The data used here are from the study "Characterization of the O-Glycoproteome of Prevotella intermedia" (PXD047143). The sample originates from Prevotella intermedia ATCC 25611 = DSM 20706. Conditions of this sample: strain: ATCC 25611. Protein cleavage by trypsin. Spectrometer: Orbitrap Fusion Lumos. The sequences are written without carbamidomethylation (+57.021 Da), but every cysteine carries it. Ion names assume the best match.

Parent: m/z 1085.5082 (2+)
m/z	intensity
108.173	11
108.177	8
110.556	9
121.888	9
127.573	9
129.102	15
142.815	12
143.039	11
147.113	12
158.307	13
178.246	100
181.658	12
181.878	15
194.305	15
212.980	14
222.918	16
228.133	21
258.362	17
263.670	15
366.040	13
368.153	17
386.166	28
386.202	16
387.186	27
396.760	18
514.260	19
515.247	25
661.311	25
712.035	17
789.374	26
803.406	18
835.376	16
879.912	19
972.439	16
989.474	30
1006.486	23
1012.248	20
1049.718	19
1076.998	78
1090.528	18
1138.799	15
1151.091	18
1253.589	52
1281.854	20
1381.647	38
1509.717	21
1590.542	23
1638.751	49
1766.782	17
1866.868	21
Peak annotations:
  147.113 y1 +K
  661.311 y5
  789.374 y6 +Q
  228.133 b2 +NL
  989.474 b9
  1090.528 b10 +T
  1253.589 b11 +Y
  1381.647 b12 +Q
  1509.717 b13 +Q
  1638.751 b14 +E
  1766.782 b15 +Q
  129.102 y1-H2O
  386.202 y3-H2O
  387.186 y3-NH3
  514.260 y4-H2O
  515.247 y4-NH3
  972.439 b9-NH3
  1076.998 precursor-NH3++
  368.153 internal-QQE-H2O
  386.166 internal-QQE
Assignment: NLANDRFSATYQQEQQEK
Match probability: 0.99
Modified residues: none | Elemental formula: C91H140N28O34 | Mass error: -3.1 ppm | Explained intensity: 50% | Cleavages seen: 9 of 17 | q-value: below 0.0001 | Neutral mass: 2169.002 Da